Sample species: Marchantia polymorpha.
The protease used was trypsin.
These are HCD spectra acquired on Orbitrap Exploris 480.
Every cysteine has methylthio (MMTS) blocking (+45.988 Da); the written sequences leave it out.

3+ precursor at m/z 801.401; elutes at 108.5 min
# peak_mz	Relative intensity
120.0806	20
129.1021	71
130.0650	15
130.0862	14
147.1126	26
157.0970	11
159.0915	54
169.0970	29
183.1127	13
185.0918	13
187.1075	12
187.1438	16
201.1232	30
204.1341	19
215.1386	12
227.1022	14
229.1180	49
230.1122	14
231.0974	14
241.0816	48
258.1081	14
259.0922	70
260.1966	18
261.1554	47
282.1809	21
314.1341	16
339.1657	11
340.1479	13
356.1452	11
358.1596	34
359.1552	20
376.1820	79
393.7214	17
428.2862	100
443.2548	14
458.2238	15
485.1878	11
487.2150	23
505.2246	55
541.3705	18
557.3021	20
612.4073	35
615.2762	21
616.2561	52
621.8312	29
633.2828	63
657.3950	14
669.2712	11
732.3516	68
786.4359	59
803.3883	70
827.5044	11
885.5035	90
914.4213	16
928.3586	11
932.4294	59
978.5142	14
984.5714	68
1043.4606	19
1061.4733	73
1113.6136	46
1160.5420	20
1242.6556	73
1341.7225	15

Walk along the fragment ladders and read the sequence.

The 3+ precursor ion, m/z 801.401, has neutral mass 2401.181 Da.

The y ions, taken from the C-terminus, build up from water plus a proton (19.018):
y1 147.1126: +128.0948 = K
y2 204.1341: +57.0215 = G
y3 261.1554: +57.0213 = G
y4 376.1820: +115.0266 = possibly D
y5 505.2246: +129.0426 = E
y6 633.2828: +128.0582 = Q
y7 732.3516: +99.0688 = V
y8 803.3883: +71.0367 = A
y9 932.4294: +129.0411 = E
y10 1061.4733: +129.0439 = E
y11 1160.5420: +99.0687 = V
Subtracting the last y ion from MH+: 1241.65 = a gap that this step does not resolve

b ladder, starting at 1.007 for a proton, read from the N-terminus:
b 428.2862: +427.2789 = a gap that this step does not resolve
b 657.3950: +229.1088 = possibly Q + T
b 786.4359: +129.0409 = E
b 885.5035: +99.0676 = V
b 984.5714: +99.0679 = V
b 1113.6136: +129.0422 = E
b 1242.6556: +129.0420 = E
b 1341.7225: +99.0669 = V

Combined: <gap 427.2789><gap 229.1088>EVVEEVEEAVQE<gap 115.0266>GGK. These steps give only the mass of each gap.

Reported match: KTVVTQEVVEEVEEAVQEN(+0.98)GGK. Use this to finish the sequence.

Gap 427.2789 -> KTVV (427.279)
Gap 229.1088 -> TQ (229.106)
Gap 115.0266 -> N(+0.98) (115.027)
The peptide's calculated mass is 2401.186 Da.

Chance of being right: 99%
Marked peaks:
147.1126: y1
204.1341: y2
261.1554: y3
376.1820: y4
505.2246: y5
633.2828: y6
732.3516: y7
803.3883: y8
932.4294: y9
1061.4733: y10
1160.5420: y11
428.2862: b4
657.3950: b6
786.4359: b7
393.7214: b7 2+
885.5035: b8
443.2548: b8 2+
984.5714: b9
1113.6136: b10
1242.6556: b11
621.8312: b11 2+
1341.7225: b12
129.1021: y1-H2O
130.0862: y1-NH3
187.1075: y2-NH3
359.1552: y4-NH3
487.2150: y5-H2O
615.2762: y6-H2O
616.2561: y6-NH3
914.4213: y9-H2O
1043.4606: y10-H2O
183.1127: internal-TV-H2O
201.1232: internal-TV
229.1180: internal-EV
230.1122: internal-TQ
231.0974: internal-EE-CO
241.0816: internal-EE-H2O
258.1081: internal-QE
259.0922: internal-EE
340.1479: internal-VEE-H2O
358.1596: internal-VEE
458.2238: internal-VTQE